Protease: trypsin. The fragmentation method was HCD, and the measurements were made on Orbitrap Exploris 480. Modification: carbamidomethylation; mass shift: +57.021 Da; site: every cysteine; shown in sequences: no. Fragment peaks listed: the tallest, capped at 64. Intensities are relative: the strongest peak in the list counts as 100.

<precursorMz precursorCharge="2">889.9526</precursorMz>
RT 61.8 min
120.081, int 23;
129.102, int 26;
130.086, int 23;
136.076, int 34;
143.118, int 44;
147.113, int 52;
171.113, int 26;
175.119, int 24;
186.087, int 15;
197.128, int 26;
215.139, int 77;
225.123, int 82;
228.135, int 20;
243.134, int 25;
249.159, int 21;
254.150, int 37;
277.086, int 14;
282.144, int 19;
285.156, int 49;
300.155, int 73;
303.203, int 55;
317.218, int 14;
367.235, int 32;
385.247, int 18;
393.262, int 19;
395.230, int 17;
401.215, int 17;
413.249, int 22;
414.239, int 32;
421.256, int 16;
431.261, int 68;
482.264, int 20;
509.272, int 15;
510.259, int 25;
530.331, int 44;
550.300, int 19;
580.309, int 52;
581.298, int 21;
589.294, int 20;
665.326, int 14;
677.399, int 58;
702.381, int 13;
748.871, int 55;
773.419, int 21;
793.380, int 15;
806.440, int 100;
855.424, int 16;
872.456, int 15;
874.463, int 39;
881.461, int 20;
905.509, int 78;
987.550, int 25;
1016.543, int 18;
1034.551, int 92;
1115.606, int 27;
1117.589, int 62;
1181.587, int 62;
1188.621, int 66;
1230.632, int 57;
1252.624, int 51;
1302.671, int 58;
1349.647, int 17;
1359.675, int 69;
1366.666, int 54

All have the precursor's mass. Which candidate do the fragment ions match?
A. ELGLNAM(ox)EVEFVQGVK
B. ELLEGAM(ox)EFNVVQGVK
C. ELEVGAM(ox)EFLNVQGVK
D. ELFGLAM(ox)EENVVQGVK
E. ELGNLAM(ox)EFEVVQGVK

It is A, ELGLNAM(ox)EVEFVQGVK. Matched b and y ions by option: 13 for A, 5 for B, 5 for C, 5 for D and 10 for E.

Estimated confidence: 99%
Fragment annotation: 120.08 = imm F | 129.10 = y1-H2O | 130.09 = y1-NH3 | 143.12 = internal LG-CO | 147.11 = y1 | 171.11 = internal LG | 186.09 = internal NA | 215.14 = a2 | 225.12 = b2-H2O | 228.14 = internal LN | 243.13 = b2 | 277.09 = internal M(ox)E | 282.14 = b3-H2O | 285.16 = internal GLN | 300.16 = b3 | 303.20 = y3 | 395.23 = b4-H2O | 413.25 = y4-H2O | 414.24 = y4-NH3 | 431.26 = y4 | 509.27 = b5-H2O | 510.26 = b5-NH3 | 530.33 = y5 | 580.31 = b6-H2O | 581.30 = b6-NH3 | 677.40 = y6 | 806.44 = y7 | 905.51 = y8 | 1016.54 = y9-H2O | 1034.55 = y9 | 1117.59 = y10-CH4SO | 1181.59 = y10 | 1188.62 = y11-CH4SO | 1252.62 = y11 | 1302.67 = y12-CH4SO | 1349.65 = y12-NH3 | 1366.67 = y12